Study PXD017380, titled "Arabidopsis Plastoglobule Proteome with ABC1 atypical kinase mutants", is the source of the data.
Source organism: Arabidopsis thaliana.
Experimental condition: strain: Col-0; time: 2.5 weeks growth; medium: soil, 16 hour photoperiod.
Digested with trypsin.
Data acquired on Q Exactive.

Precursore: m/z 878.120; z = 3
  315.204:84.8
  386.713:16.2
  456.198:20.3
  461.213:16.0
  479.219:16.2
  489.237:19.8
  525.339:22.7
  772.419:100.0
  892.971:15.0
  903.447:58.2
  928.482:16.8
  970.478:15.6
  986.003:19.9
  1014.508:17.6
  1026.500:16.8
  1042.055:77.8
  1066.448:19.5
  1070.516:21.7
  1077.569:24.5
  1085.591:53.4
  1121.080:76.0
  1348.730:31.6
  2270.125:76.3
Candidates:
#1 DIYSALNAVSGH[+57.0215]YVSFGPTAPIPAK: 0.35
Measured neutral mass: 2631.338 Da
Explained peaks:
315.204  y3
479.219  b4
525.339  y5
892.971  y17++
928.482  y18++
1042.055  y20++
1077.569  y21++
1085.591  y11
1121.080  y22++